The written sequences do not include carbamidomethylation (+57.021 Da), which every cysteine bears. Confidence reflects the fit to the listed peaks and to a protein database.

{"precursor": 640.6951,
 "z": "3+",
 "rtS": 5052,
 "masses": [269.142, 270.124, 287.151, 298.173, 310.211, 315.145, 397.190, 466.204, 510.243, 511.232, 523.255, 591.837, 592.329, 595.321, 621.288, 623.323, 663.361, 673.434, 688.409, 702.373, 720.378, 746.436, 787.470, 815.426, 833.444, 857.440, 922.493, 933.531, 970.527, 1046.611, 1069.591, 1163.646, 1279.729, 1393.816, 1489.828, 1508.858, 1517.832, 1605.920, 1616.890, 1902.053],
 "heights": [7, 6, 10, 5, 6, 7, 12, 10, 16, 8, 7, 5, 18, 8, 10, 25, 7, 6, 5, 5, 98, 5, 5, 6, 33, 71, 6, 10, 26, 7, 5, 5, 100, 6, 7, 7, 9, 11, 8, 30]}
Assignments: 592.329 y(6) | 663.361 y(7) +A | 720.378 y(8) +G | 857.440 y(9) +H | 970.527 y(10) +L | 1069.591 y(11) +V | 591.837 y(12)²⁺ +L | 1279.729 y(13) +P | 1605.920 y(16) +VNL | 315.145 b(2) +QW | 702.373 y(8)-H2O | 1489.828 y(15)-NH3 | 397.190 b(3)-NH3 | 510.243 b(4)-H2O | 511.232 b(4)-NH3 | 623.323 b(5)-H2O | 1046.611 b(9)-NH3 | 287.151 a(2) | 310.211 int PLV
Rank 1: QWVNLPLVLHGASGLSTK
Posterior probability: 0.99
Alternatives: none
PTMs: none
Elemental formula: C88H142N24O24
Precursor error: +0.3 ppm
Matched intensity: 69%
Bond coverage: 9 of 17
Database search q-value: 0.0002
Order not fixed by the main ion series: Q1-W2, V3-L5, S13-K18

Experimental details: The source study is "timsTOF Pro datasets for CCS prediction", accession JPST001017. Derived from Escherichia coli. Tryptic digest of Escherichia coli proteins was fractionated by strong cation exchange (SCX) StageTips and measured on a trapped ion mobility instrument. The data serve to test a model that predicts peptide collision cross section (CCS) values. Experimental condition: run type: fraction series; extract: tryptic digest, SCX StageTip fractionation; fraction: SCX fraction 2. Enzyme: trypsin. These spectra were measured on timsTOF Pro.